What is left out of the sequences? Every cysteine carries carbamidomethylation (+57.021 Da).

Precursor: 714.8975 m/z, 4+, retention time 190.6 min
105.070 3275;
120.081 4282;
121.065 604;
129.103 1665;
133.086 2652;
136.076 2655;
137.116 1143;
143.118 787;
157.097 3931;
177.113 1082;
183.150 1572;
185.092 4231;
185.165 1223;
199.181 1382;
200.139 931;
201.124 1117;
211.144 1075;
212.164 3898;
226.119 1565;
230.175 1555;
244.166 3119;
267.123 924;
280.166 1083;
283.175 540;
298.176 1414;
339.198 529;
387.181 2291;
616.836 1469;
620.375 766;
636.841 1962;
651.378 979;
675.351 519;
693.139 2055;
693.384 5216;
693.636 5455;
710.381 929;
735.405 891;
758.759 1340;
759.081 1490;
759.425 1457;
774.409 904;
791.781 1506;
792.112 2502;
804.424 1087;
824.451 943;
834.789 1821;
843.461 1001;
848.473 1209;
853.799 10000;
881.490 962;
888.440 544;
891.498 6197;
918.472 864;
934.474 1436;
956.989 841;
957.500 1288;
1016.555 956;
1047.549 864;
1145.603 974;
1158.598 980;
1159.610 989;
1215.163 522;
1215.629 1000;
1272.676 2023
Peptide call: SPLGEVAIRDIVQFVPFRQFQNAPK
Probability: 90%
Competing matches: none in contention
Chemical formula: C132H206N36O35
Share of listed intensity explained: 51%
Organism: Homo sapiens
Neutral mass: 2855.561 Da
Order not shown by the fragments: A7-V15, P16-A23, P24-K25
Labelled peaks: Imm-F 120.081 | y1-H2O 129.103 | a2 157.097 | b2 185.092 | y2 244.166 | b3-H2O 280.166 | b3 298.176 | y10++ 616.836 | y24++++ 693.139 | y24++++ isotope 693.384 | y24++++ 2nd isotope 693.636 | p-H2O++++ 710.381 | y19+++ 758.759 | y20+++ 791.781 | y20+++ isotope 792.112 | y21+++ 834.789 | y22+++ 853.799 | y23+++ 891.498 | y10-NH3 1215.629

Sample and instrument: The sample was taken from Homo sapiens. FFPE tissue protein extraction, FASP digestion, SAX fractionation into 6 fractions, super-SILAC heavy-labelled spike-in standard; LC-MS/MS on Q Exactive. The sample: material: prostate tissue, FFPE radical prostatectomy; extract: whole cell protein extract, FASP digest; method: super-SILAC spike-in, SAX fractionation, Q Exactive. Peptides were generated by digestion with trypsin. Fragmentation mode: HCD.